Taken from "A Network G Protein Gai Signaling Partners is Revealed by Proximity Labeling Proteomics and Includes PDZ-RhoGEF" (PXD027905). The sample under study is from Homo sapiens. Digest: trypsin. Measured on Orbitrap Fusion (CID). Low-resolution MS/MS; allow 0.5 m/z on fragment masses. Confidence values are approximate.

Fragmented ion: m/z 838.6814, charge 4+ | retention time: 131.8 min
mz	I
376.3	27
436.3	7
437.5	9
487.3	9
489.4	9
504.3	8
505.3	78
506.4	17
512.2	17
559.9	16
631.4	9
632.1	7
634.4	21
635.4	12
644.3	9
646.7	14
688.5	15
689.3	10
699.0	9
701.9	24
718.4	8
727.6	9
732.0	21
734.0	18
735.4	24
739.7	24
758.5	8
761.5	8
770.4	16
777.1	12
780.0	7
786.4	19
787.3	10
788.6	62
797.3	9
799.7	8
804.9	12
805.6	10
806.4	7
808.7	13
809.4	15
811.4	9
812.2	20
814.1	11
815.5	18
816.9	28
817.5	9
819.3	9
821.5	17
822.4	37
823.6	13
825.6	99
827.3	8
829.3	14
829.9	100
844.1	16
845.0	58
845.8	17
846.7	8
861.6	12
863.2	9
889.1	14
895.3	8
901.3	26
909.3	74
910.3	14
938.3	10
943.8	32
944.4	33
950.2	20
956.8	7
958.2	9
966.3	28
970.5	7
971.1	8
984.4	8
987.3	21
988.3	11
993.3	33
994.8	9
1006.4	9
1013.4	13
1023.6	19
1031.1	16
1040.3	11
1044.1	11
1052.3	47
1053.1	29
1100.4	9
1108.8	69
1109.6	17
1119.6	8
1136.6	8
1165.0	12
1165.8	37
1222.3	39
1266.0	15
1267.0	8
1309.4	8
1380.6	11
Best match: (+229.16)-IRQEDENFNSLLQNGDILNSSTEEK(+229.16)
Conf.: 0.99
Elemental formula: C136[13C]8H233N37[15N]2O52
Monoisotopic mass: 3350.6996 Da
Error: -0.9 ppm
Share of listed intensity explained: 38%
Protein's organism: Homo sapiens
Neutral mass: 3350.696 Da
Order taken from the database: I1-D5, E6-F8, Q13-D16
Identified fragments: 376.3: y1 | 436.3: b5 2+ | 487.3: y2-H2O | 505.3: y2 | 506.4: y2 M+1 | 512.2: y7 2+ | 631.4: b8 2+ | 634.4: y3 | 635.4: y3 M+1 | 688.5: b9 2+ | 718.4: y4-NH3 | 732.0: b10 2+ | 735.4: y4 | 788.6: b11 2+ | 822.4: y5 | 823.6: y5 M+1 | 845.0: b12 2+ | 889.1: y14 2+ | 909.3: b13 2+ or y6 | 1006.4: y7-NH3 | 1023.6: y7 | 1052.3: b16 2+ | 1108.8: b17 2+ | 1119.6: y18 2+ or y8-NH3 | 1136.6: y8 | 1222.3: b19 2+ | 1309.4: b21 2+